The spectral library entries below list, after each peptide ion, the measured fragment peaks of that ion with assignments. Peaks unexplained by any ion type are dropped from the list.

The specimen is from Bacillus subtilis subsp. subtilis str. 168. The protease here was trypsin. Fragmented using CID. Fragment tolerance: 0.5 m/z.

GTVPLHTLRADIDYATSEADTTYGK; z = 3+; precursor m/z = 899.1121
moz=486.30; relInt=239; id=y9^2+
moz=581.37; relInt=418; id=b11^2+
moz=684.45; relInt=327; id=y6
moz=695.58; relInt=804; id=b13^2+
moz=755.46; relInt=349; id=y7
moz=776.81; relInt=285; id=b14^2+
moz=801.43; relInt=307; id=b8-18
moz=812.64; relInt=657; id=b15^2+
moz=813.75; relInt=999; id=y22^3+
moz=846.79; relInt=259; id=y23^3+
moz=863.28; relInt=442; id=b16^2+
moz=884.45; relInt=488; id=y8
moz=962.25; relInt=284; id=b18-18^2+
moz=971.38; relInt=586; id=y9
moz=972.50; relInt=225; id=y9 iso1
moz=1046.30; relInt=484; id=y19^2+
moz=1064.35; relInt=230; id=b20^2+
moz=1072.53; relInt=584; id=y10
moz=1073.64; relInt=235; id=y10 iso1
moz=1114.80; relInt=499; id=y20^2+ or b21^2+
moz=1143.74; relInt=242; id=y11 or b11-18
moz=1219.60; relInt=623; id=y22^2+
moz=1247.00; relInt=230; id=b23^2+
moz=1306.59; relInt=341; id=y12
moz=1307.75; relInt=246; id=y12 iso1
ID confidence: secure

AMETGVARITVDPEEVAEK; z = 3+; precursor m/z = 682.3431
moz=623.18; relInt=518; id=b12^2+
moz=729.19; relInt=447; id=y13^2+
moz=778.69; relInt=253; id=y14^2+
moz=801.50; relInt=262; id=y7
moz=806.88; relInt=262; id=y15^2+
moz=857.75; relInt=325; id=y16^2+
moz=916.62; relInt=373; id=y8
moz=922.23; relInt=999; id=y17^2+
ID confidence: secure

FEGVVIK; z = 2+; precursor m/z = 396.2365
moz=249.09; relInt=331; id=a2
moz=277.06; relInt=385; id=b2
moz=359.33; relInt=37; id=y3
moz=387.33; relInt=139; id=p-18^2+
moz=515.36; relInt=999; id=y5
moz=516.36; relInt=130; id=y5 iso1
moz=644.42; relInt=120; id=y6
ID confidence: secure